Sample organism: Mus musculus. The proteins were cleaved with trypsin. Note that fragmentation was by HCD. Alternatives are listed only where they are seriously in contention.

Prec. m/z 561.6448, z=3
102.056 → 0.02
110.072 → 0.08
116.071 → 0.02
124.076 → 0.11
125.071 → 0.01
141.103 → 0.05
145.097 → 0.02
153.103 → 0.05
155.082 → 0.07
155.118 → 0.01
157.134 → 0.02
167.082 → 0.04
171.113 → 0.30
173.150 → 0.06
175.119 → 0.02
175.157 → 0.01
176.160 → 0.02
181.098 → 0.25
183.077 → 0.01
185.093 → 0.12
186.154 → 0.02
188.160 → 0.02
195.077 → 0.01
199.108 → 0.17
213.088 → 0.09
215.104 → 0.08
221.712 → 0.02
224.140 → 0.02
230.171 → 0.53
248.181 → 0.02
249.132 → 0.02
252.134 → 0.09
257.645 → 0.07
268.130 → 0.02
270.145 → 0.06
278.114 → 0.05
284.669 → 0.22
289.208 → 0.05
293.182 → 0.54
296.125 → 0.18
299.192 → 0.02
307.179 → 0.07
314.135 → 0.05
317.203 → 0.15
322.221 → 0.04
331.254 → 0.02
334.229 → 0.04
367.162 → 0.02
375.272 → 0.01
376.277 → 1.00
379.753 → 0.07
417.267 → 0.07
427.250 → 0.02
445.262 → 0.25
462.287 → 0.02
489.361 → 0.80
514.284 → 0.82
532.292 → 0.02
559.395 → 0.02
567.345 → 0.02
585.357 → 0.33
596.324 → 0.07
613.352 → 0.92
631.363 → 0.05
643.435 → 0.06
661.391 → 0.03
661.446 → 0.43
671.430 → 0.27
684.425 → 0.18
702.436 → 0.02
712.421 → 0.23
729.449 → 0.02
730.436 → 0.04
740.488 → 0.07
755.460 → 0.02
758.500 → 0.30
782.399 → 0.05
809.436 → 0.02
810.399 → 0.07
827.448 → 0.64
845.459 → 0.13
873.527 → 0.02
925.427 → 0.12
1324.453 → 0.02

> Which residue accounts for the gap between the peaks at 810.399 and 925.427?
With a residue mass of 115.027, aspartate (D) matches the gap of 115.028.

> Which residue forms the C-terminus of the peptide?
Lysine (K).

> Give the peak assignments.
y1 376.277
y2 489.361
y4 661.446
y5 758.500
y5(2+) 379.753
y6 873.527
b1 317.203
b2 445.262
b5 810.399
b6 925.427
y4-H2O 643.435
y4-H2O(2+) 322.221
y5-H2O 740.488
b2-H2O 427.250
b3-H3PO4 514.284
b4-H3PO4 613.352
b5-H3PO4 712.421
b6-H3PO4 827.448
a1 289.208
a2 417.267
a5 782.399
internal PT-CO 171.113
internal PT-H2O 181.098
internal DP-CO 185.093
internal PT 199.108
internal DP 213.088
internal VD 215.104
internal PTA-H2O 252.134
internal PTA 270.145
internal DPT-H2O 296.125
internal DPT 314.135
cleaved tag 230.171

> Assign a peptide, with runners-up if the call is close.
(tmt)-SQS(ph)VVDPTALK(tmt)
How sure: 99%

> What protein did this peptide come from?
Clavesin-2 (Clvs2, Q8BG92), residues 300 to 310.

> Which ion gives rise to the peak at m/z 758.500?
At m/z 758.500: y5, corresponding to the last 5 residues (PTALK), charge 1+.